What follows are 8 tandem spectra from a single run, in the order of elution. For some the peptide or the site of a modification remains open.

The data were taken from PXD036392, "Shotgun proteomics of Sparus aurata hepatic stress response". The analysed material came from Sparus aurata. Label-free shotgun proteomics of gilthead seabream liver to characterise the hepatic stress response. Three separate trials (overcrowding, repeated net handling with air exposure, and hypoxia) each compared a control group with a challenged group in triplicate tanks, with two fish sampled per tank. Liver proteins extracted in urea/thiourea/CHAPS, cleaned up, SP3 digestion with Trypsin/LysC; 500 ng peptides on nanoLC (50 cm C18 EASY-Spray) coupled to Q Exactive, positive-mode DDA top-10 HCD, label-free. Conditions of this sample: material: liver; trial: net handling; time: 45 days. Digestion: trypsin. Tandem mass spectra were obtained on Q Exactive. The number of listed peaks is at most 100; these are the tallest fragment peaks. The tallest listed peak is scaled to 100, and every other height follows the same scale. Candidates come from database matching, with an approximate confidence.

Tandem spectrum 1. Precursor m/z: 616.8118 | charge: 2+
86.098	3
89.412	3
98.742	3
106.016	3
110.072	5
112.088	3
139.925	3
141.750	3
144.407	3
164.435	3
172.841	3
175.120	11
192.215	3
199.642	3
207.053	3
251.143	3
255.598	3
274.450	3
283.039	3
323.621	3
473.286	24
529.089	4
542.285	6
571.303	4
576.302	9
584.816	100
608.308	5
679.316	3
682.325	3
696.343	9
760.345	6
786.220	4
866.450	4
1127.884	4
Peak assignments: immonium L/I (86.098), immonium R-NH3 (112.088), y1 (175.120), y4 (473.286), p-CH4SO^2 (584.816), p-NH3^2 (608.308), b7-CH4SO (696.343), b7 (760.345), b9-CH4SO (866.450)
Leading candidate: RAAAM[Oxidation]QDGLQR 60% or none of these 40%
Observed mass: 1231.609 Da

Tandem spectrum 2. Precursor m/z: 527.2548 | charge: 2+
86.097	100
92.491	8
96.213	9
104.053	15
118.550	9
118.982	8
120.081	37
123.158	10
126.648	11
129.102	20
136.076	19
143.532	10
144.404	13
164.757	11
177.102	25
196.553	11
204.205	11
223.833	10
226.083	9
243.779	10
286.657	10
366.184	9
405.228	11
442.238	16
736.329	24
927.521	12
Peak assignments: immonium L/I (86.097), immonium M (104.053), immonium F (120.081), a2 (177.102), y3 (405.228), y6 (736.329)
Leading candidate: GFISEDMVR 90%
Molecular formula: C45H72N12O15S; Observed mass: 1052.495 Da; Order not fixed by the main ion series: G1-I3, S4-D6, M7-R9

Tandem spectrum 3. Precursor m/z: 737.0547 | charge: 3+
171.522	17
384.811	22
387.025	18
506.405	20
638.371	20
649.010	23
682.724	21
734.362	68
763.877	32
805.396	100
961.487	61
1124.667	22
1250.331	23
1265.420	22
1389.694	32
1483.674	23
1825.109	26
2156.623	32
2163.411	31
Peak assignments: y6 (734.362), y16^2 (763.877), y7 (805.396), y9 (961.487), y15 (1389.694)
Leading candidate: AGQTVLIHGASGGVGVAAC[Carbamidomethyl]QLSR 60% or none of these 40%
Observed mass: 2208.142 Da

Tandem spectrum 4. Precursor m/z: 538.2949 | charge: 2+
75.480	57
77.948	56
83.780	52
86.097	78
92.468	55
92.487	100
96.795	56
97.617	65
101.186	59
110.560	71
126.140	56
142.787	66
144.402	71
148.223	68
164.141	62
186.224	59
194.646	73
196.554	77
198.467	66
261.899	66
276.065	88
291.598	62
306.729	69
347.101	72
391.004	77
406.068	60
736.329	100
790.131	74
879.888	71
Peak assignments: immonium L/I (86.097), b2 (276.065), b3 (347.101)
Leading candidate: C[Carbamidomethyl]DAVGISLIK 60% or none of these 40%
Observed mass: 1074.575 Da

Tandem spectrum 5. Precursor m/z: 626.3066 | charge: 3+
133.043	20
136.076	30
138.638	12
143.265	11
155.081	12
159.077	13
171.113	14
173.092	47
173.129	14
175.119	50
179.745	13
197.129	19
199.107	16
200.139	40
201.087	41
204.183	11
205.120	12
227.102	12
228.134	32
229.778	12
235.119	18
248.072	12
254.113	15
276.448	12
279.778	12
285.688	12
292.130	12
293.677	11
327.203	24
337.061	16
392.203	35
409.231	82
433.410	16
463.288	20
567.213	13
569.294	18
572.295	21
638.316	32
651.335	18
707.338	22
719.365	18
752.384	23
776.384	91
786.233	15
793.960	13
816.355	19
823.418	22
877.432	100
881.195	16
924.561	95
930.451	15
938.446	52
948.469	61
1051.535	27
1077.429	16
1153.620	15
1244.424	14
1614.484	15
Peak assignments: immonium C(cam) (133.043), immonium Y (136.076), internal AT-H2O (155.081), internal TG (159.077), a2 (171.113), internal AT (173.092), y1 (175.119), internal PV (197.129), b2 (199.107), y3^2 (205.120), internal PH (235.119), internal SC[Carbamidomethyl] (248.072), y3-NH3 (392.203), y3 (409.231), b6 (569.294), y4 (572.295), b7-H2O (638.316), y5 (719.365), y6 (776.384), b8 (816.355), y7 (877.432), y8-H2O (930.451), y8 (948.469)
Leading candidate: TPSSPVSC[Carbamidomethyl]LATGFYPHR 99%
Molecular formula: C83H125N23O25S; Observed mass: 1875.898 Da; Order not fixed by the main ion series: T1-P2, S3-V6, S7-C8, P15-H16

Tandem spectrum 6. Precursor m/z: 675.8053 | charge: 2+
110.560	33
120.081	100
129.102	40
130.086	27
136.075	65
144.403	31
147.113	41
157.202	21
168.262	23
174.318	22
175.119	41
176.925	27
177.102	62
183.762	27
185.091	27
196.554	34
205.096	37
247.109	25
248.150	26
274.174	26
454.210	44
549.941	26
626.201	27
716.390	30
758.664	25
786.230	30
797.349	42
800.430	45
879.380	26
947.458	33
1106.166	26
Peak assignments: immonium F (120.081), y1-H2O (129.102), y1-NH3 (130.086), y1 (147.113), a2 (177.102), b2 (205.096), y3 (454.210), y6 (797.349), b8-H2O (879.380)
Leading candidate: GFTTFDEVC[Carbamidomethyl]FK 90%
Molecular formula: C62H87N13O19S; Observed mass: 1349.596 Da; Order not fixed by the main ion series: G1-F2, T3-F5, D6-V8, C9-F10

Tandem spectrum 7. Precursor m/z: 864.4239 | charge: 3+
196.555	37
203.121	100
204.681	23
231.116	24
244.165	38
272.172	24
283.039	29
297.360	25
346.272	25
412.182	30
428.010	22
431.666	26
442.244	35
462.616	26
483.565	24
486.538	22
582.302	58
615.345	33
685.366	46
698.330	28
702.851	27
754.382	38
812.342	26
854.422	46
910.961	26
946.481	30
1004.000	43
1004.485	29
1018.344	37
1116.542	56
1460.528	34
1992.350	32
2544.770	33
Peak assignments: a2 (203.121), b2 (231.116), y2 (272.172), internal PENA (412.182), y4 (582.302), y11^2 (702.851), y14^2 (854.422), y15^2 (910.961), y16^2 (946.481), y19^2 (1116.542)
Leading candidate: MVEPENAITTTPLRPEDDYFPR 90%
Molecular formula: C114H175N29O38S; Observed mass: 2590.250 Da; Order not fixed by the main ion series: M1-V2, P4-N6, P12-D18, Y19-F20, P21-R22

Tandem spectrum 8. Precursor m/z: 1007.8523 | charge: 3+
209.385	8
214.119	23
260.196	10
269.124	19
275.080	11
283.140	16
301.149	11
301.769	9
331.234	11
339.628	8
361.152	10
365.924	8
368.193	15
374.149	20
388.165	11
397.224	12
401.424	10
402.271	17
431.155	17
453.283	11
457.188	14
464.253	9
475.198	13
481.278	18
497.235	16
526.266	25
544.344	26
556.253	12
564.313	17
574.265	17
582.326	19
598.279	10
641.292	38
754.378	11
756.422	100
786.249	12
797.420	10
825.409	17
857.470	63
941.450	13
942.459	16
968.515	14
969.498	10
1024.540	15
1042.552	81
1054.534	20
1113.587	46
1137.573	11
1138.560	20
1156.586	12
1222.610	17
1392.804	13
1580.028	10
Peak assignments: b2 (214.119), y2 (260.196), internal PGN (269.124), internal NC[Carbamidomethyl] (275.080), y3 (331.234), internal C[Carbamidomethyl]LS (361.152), internal PGNV (368.193), b3 (374.149), internal NC[Carbamidomethyl]L (388.165), internal PLW (397.224), y4 (402.271), internal WED (431.155), internal NC[Carbamidomethyl]LS (475.198), internal PGNVL (481.278), internal PDAAAA (497.235), internal PLWE (526.266), y6 (544.344), b5-H2O (556.253), b5 (574.265), internal PGNVLT (582.326), internal PLWED (641.292), internal PLWEDL (754.378), y8 (756.422), y9 (857.470), b9 (941.450), b9 13C (942.459), y11-H2O (1024.540), y11 (1042.552), b10 (1054.534), y12 (1113.587), b11-H2O (1137.573), b11-NH3 (1138.560)
Leading candidate: VNC[Carbamidomethyl]LSPGNVLTPLWEDLAGQTPDAAAAIK 90%
Molecular formula: C133H213N35O43S; Observed mass: 3020.535 Da; Order not fixed by the main ion series: V1-N2, L4-S5, P6-V9, T11-L17, G19-Q20, P22-D23, I28-K29